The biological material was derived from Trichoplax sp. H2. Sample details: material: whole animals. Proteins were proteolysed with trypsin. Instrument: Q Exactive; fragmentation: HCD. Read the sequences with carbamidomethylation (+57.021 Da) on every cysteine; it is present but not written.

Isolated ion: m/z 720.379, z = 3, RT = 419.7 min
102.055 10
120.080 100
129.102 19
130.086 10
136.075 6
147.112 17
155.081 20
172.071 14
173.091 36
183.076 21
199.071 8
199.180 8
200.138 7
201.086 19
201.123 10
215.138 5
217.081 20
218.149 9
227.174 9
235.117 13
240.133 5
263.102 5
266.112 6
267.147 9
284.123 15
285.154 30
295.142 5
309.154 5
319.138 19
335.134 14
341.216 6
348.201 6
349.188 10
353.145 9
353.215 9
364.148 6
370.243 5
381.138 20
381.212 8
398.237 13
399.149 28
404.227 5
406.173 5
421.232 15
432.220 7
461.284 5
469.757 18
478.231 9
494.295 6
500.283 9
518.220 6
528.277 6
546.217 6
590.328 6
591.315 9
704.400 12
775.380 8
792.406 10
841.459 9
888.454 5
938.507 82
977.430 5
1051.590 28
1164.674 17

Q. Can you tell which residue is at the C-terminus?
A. Lysine [K].

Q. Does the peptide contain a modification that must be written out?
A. No modifications to list.

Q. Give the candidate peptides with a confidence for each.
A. EATDFFGNLLLPHLIEMAK
Posterior probability: 99%

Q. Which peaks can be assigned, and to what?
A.
y_1: 147.112
y_2: 218.149
y_3: 349.188
y_4: 478.231
y_5: 591.315
y_6: 704.400
y_7: 841.459
y_7^2: 421.232
y_8: 938.507
y_8^2: 469.757
y_9: 1051.590
y_10: 1164.674
b_2: 201.086
y_1-H2O: 129.102
y_1-NH3: 130.086
y_2-H2O: 200.138
y_2-NH3: 201.123
b_2-H2O: 183.076
b_3-H2O: 284.123
b_4-H2O: 399.149
b_5-H2O: 546.217
b_9-H2O: 977.430
a_1: 102.055
a_2: 173.091
internal-GN: 172.071
internal-TD-H2O: 199.071
internal-LL-CO: 199.180
internal-TD: 217.081
internal-LL: 227.174
internal-PH: 235.117
internal-DF: 263.102
internal-FF-CO: 267.147
internal-GNL: 285.154
internal-FF: 295.142
internal-FGN: 319.138
internal-NLL: 341.216
internal-LPH: 348.201
internal-TDF: 364.148
internal-GNLL: 398.237
internal-FGNL: 432.220
internal-LLPH: 461.284
internal-PHLIE: 590.328
immonium F: 120.080

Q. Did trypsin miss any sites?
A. None were missed.